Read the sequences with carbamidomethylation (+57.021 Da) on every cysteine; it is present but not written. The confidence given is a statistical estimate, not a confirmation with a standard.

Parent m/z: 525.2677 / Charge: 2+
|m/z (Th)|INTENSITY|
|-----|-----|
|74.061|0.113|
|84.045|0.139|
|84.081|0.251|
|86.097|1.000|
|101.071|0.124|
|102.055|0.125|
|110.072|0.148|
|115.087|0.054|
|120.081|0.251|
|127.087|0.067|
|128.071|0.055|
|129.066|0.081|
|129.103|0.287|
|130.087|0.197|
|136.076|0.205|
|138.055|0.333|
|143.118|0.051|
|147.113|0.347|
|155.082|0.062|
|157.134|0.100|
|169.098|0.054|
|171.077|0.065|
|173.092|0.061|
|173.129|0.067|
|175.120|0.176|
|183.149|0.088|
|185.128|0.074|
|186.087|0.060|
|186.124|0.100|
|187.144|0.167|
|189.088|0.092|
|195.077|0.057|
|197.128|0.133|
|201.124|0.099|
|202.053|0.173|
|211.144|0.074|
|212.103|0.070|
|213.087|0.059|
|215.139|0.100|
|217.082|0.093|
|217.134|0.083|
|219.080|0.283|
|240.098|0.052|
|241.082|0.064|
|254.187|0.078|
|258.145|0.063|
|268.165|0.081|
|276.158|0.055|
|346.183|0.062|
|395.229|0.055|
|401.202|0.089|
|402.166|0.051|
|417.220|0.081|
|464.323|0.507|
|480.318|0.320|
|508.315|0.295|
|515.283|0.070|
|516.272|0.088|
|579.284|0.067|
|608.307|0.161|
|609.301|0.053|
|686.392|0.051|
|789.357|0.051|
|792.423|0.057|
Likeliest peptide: QEALANFEK - 99%
Molecular formula: C46H72N12O16
Matched intensity: 37%
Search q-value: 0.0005
From protein: Condensin-2 complex subunit kle-2 (kle-2, P34341)
Position in protein: 136-144
Residues the ladder does not order: Q1-E2, A3-L4, A5-F7
Ions assigned: 147.113: y1 +K, 276.158: y2 +E, 608.307: y5 +ANF, 792.423: y7 +AL, 129.103: y1-18, 130.087: y1-17, 258.145: y2-18, 240.098: b2-18, 241.082: b2-17, 609.301: b6-18, 101.071: a1, 84.045: Imm-E-18, 84.081: Imm-K-17, 86.097: Imm-L/I, 102.055: Imm-E, 120.081: Imm-F

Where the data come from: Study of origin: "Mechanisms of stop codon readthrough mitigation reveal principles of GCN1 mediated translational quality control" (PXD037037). The study covers Caenorhabditis elegans and Homo sapiens. The protease here was trypsin. Mass spectrometer: Q Exactive HF. Fragmentation method: HCD.